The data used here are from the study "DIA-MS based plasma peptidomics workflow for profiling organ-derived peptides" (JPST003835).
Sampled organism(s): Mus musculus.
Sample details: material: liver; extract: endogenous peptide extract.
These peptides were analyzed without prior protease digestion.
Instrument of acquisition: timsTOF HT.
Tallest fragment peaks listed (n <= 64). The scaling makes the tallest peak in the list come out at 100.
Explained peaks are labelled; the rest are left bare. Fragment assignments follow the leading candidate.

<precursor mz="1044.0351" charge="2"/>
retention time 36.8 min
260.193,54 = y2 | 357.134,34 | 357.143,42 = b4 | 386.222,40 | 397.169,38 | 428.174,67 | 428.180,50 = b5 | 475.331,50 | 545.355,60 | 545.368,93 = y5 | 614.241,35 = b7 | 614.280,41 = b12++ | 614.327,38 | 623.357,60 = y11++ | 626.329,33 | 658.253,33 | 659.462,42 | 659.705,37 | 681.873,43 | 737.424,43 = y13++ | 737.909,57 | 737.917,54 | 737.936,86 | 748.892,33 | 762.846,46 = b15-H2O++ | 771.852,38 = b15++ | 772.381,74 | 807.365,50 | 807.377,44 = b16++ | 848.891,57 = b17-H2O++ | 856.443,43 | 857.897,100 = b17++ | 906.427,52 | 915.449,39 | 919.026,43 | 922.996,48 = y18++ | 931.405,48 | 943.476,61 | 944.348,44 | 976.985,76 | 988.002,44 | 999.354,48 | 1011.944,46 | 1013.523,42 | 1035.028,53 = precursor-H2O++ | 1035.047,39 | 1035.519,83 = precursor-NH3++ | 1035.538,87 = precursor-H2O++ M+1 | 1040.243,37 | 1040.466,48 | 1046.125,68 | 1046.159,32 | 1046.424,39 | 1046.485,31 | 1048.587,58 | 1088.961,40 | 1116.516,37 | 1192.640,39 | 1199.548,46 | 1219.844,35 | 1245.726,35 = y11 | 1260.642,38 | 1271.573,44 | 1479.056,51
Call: [Acetyl]-AEGGAADLDTQRSDIATLLK
Confidence in the match: 0.99
Other possibilities: none close
Modified residues: acetylation on the N-terminus | Theoretical neutral mass: 2086.0542 Da | Precursor mass error: +0.7 ppm | Matched intensity: 32% | Bond coverage: 10 of 19 | Organism: Mus musculus | Residues whose order the peaks leave open: A1-E2, A6-D7, L8-D9, T10-R12, S13-I15, L19-K20